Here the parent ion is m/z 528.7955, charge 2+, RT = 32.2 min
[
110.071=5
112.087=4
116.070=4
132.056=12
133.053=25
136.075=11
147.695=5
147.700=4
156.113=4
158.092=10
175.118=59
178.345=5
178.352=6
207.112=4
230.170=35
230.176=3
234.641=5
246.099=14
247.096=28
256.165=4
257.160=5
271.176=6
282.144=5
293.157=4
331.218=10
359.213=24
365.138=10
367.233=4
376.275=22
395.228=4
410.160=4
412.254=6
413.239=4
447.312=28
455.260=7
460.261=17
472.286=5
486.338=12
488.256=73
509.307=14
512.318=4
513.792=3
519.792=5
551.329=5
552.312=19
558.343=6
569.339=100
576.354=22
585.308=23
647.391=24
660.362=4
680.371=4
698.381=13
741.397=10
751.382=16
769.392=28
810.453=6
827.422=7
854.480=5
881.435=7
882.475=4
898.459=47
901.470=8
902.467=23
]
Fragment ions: y1 +R (175.118); y4 +PSL (472.286); y5 +P (569.339); y6 +E (698.381); b1 +[TMT6plex]-E (359.213); b2 +E (488.256); b3 +P (585.308); b5 +PS (769.392); b6 +L (882.475); y1-NH3 (158.092); y2-NH3 (271.176); y4-NH3 (455.260); y5-H2O (551.329); y5-NH3 (552.312); y6-H2O (680.371); b5-H2O (751.382); a1 (331.218); a2 (460.261); a5 (741.397); a6 (854.480); precursor-H2O²⁺ (519.792); internal-PPS (282.144); internal-PPSL (395.228); R-NH3 immonium (112.087); whole tag (230.170)
Best hit: [TMT6plex]-EEPPSLR - favoured
Observed mass: 1055.576 Da

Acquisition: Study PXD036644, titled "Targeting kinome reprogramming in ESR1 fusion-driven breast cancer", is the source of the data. The study covers Homo sapiens and Mus musculus. Sample conditions: material: patient-derived xenograft tumor; clinical group: ER-positive breast cancer; fraction: 05. Digestion: trypsin. Spectra were acquired by HCD fragmentation; the instrument was LTQ Orbitrap.